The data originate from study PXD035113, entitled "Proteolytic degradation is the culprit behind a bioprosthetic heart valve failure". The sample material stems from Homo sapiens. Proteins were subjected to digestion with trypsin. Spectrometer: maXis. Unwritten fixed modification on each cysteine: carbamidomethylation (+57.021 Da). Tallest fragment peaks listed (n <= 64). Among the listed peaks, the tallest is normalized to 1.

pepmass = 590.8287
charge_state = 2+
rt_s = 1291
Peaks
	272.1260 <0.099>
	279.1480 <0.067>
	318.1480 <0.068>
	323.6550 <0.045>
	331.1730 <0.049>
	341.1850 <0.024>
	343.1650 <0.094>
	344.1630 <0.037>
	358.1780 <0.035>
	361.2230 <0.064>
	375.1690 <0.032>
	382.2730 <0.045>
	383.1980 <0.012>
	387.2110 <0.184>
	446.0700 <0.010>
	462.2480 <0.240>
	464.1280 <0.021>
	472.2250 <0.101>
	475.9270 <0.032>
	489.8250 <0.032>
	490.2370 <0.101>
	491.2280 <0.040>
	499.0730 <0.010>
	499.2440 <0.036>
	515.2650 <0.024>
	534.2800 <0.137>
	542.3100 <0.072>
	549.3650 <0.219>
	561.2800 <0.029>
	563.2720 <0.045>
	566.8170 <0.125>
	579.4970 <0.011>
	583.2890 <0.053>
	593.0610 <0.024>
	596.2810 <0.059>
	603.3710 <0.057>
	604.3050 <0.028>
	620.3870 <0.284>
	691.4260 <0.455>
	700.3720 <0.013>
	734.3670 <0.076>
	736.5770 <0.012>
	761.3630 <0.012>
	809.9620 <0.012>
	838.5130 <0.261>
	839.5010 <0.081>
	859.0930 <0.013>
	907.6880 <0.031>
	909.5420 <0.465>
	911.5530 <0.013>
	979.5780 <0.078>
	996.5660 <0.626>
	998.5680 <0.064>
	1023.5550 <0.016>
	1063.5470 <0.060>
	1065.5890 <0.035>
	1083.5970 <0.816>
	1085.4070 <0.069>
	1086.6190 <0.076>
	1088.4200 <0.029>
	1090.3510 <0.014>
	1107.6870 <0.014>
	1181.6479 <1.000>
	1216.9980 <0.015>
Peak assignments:
y4 549.3650
y5 620.3870
y6 691.4260
y7 838.5130
y8 909.5420
y9 996.5660
y10 1083.5970
y10²⁺ 542.3100
b3 272.1260
b4 343.1650
b5 490.2370
b6 561.2800
y5-NH3 603.3710
y10-H2O 1065.5890
b5-H2O 472.2250
b8-H2O 761.3630
Candidate peptides:
  PSSAFAAFVKR | 99%
Formula: C55H85N15O14
Theoretical neutral mass: 1179.6400 Da
Precursor mass error: +2.4 ppm
Share of listed intensity explained: 53%
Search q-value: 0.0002
Protein's organism: Homo sapiens
Precursor neutral mass: 1179.643 Da
Peptide ends: one end was not made by the enzyme
Order not shown by the fragments: F8-R11